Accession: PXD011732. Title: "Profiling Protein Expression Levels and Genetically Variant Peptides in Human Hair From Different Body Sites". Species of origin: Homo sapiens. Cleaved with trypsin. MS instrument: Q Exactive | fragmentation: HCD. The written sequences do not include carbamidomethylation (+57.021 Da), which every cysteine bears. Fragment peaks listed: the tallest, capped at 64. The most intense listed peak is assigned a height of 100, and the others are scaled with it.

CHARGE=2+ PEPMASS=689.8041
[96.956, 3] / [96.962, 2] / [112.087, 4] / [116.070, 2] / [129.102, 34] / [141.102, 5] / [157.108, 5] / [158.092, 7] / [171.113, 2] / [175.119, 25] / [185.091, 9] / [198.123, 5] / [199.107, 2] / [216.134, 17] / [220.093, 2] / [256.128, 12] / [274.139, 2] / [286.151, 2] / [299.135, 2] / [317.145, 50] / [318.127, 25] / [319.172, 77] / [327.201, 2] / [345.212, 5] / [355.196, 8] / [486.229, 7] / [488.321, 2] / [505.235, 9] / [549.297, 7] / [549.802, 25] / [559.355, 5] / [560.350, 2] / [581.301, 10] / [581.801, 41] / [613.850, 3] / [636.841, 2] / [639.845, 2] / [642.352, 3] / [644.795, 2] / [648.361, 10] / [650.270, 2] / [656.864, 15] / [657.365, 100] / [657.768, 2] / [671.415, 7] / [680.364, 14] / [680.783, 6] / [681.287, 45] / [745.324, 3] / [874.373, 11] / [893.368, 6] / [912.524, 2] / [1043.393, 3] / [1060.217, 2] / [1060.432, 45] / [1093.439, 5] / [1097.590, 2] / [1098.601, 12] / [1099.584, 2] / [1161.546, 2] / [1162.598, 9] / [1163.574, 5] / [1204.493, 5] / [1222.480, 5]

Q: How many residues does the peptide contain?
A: The peptide is 12 residues long.

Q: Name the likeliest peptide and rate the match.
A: {"REAECVEADSGR": "confident"}

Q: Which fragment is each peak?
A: imm. R-NH3 (112.087), y1-H2O+ (157.108), y1-NH3+ (158.092), y1+ (175.119), b2+ (286.151), y3+ (319.172), b4+ (486.229), y5+ (505.235), precursor-NH3++ (681.287), b6+ (745.324), b7+ (874.373), y8+ (893.368), b9-NH3+ (1043.393), b9+ (1060.432), y10+ (1093.439), b11+ (1204.493), y11+ (1222.480)